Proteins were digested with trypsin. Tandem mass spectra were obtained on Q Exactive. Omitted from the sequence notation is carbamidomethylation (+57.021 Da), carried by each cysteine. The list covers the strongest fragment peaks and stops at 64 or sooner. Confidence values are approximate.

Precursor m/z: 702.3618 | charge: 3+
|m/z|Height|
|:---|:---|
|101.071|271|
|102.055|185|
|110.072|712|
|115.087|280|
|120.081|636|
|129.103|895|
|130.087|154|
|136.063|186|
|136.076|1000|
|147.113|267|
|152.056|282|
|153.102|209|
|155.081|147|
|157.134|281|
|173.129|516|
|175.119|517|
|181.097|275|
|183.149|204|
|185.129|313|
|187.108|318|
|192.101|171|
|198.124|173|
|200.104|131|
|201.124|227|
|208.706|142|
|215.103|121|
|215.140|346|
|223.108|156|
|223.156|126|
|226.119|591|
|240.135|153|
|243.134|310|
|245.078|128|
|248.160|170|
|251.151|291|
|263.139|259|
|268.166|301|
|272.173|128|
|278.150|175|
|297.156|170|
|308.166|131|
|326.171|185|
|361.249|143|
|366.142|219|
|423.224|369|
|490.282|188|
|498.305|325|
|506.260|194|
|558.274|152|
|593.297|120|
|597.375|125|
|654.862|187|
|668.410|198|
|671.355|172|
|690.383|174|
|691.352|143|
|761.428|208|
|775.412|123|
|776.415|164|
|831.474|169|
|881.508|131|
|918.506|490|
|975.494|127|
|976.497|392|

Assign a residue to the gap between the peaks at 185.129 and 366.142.
It works out to 181.013, which fits threonine (T) with phosphorylation (residue mass 181.014).

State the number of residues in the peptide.
Length: 19 residues.

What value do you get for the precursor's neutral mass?
By the relation M = (m/z − 1.00728) × 3, M is 2104.064 Da.

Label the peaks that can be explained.
101.07 -> Imm-Q, 110.07 -> Imm-H, 129.10 -> y(1)-H2O, 130.09 -> y(1)-NH3, 136.08 -> Imm-Y, 147.11 -> y(1), 157.13 -> a(2), 185.13 -> b(2), 248.16 -> y(2), 268.17 -> b(3)-H3PO4, 326.17 -> int PLD, 361.25 -> y(3), 366.14 -> b(3), 423.22 -> int PPLD, 498.31 -> y(4), 597.38 -> y(5), 668.41 -> y(6), 690.38 -> b(7)-H3PO4, 761.43 -> b(8)-H3PO4, 831.47 -> y(7), 918.51 -> y(8)

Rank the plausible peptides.
IAT[Phospho]PPLDAQSISYAVHLTK - fairly high, 95%

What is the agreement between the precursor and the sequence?
Error +1.4 ppm vs. calculated m/z 702.3608.

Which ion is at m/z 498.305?
It is y(4) at m/z 498.305: the last 4 residues (HLTK), charge 1+.

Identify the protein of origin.
Pentatricopeptide repeat protein (NCU08674, V5IMH4), residues 235 to 253.

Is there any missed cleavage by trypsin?
Missed sites: 0.